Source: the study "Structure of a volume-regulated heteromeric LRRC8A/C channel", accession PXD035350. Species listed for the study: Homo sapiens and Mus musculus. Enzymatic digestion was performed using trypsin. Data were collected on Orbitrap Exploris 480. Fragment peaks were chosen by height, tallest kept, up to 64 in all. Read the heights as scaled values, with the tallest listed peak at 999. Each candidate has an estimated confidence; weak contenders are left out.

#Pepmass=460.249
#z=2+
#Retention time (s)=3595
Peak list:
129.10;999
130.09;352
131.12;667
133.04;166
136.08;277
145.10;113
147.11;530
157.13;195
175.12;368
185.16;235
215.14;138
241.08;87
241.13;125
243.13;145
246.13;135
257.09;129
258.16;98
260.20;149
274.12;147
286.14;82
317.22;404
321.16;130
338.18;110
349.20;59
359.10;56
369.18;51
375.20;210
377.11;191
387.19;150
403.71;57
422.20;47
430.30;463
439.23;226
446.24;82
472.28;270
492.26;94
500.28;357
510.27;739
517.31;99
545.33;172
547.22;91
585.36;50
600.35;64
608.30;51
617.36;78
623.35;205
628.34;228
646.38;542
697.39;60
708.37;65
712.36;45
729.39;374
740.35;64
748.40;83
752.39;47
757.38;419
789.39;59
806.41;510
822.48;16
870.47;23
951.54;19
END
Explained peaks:
y1-H2O	129.10
y1-NH3	130.09
imm. C(cam)	133.04
y1	147.11
a2	246.13
y2	260.20
b2	274.12
int(DLG)	286.14
y3	317.22
int(C[Carbamidomethyl]TD-H2O)	359.10
int(C[Carbamidomethyl]TD)	377.11
int(TDLG)	387.19
y7²⁺	403.71
y4	430.30
y5	545.33
y6	646.38
y7-NH3	789.39
y7	806.41
ID: LC[Carbamidomethyl]TDLGLK (0.75) or LC[Carbamidomethyl]TDIGLK (0.20)
Further peaks fit a co-eluting peptide: TRLEQEIATYR (3+), giving y1 175.12, b2 258.16, y2 338.18, y3 439.23, b4 500.28, y4 510.27, y5 623.35, b5 628.34, y6 752.39, b6 757.38, b7 870.47